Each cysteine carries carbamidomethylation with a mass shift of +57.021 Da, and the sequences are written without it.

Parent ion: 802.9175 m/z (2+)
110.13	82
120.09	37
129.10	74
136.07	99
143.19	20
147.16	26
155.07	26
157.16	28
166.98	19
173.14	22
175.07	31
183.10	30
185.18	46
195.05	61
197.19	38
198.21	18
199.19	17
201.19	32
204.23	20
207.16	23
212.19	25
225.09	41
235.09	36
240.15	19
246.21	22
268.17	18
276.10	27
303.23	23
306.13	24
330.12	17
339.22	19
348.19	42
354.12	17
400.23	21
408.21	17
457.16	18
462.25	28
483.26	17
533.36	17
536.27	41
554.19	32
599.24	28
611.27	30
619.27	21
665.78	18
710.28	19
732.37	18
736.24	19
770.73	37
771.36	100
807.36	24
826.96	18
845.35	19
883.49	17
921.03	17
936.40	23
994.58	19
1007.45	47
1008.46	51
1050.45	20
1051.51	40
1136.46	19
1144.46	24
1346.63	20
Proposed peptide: HGPLQYLLM(ox)PTYR
Confidence: medium, 75%
Competing matches: SHEEVQHISIRNR (very low, 5%)
Explained peaks (top candidate): {"y1": 175.07, "y4": 536.27, "b2": 195.05, "b5": 533.36, "y1-H2O": 157.16, "b9-H2O": 1051.51, "a2": 166.98, "imm Y": 136.07}

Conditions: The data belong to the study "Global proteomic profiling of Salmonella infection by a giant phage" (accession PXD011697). Organism(s): Salmonella phage SPN3US. Conditions of this sample: material: cells; medium: M9CA medium with glucose. The peptides result from digestion with trypsin. These spectra were measured on Orbitrap Fusion Lumos. Fragment tolerance: 0.5 m/z.